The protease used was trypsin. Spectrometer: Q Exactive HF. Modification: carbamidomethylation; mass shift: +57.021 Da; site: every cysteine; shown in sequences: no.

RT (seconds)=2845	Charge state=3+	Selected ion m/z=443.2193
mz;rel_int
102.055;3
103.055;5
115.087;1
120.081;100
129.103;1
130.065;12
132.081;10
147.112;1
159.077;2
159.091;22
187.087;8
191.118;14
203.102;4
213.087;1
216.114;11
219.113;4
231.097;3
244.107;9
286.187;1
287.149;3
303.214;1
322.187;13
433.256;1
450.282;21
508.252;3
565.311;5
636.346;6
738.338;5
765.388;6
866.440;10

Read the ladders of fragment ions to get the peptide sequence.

The neutral mass is 1326.636 Da for the 3+ precursor at m/z 443.2193.

y-ion ladder, read starting at the C-terminus, from H2O plus a proton (19.018):
y1 147.112: +128.094 = K
y2 303.214: +156.102 = R
y3 450.282: +147.068 = F
y4 565.311: +115.029 = D
y5 636.346: +71.035 = A
y6 765.388: +129.042 = E
y7 866.440: +101.052 = T
Last y ion to MH+: 461.20 = a stretch of undetermined residues

These singly charged ions give only part of the sequence: [461.20]TEADFRK.

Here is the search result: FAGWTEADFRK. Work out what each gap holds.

Gap 461.20 -> FAGW (461.206)
The whole peptide comes to 1326.636 Da, against 1326.636 measured.

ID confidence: high
Fragment annotation:
- 147.112: y1 +K
- 303.214: y2 +R
- 450.282: y3 +F
- 565.311: y4 +D
- 636.346: y5 +A
- 765.388: y6 +E
- 866.440: y7 +T
- 219.113: b2 +FA
- 129.103: y1-H2O
- 286.187: y2-NH3
- 433.256: y3-NH3
- 191.118: a2
- 203.102: internal TE-CO
- 213.087: internal TE-H2O
- 216.114: internal GW-CO
- 231.097: internal TE
- 244.107: internal GW
- 102.055: E immonium
- 120.081: F immonium
- 159.091: W immonium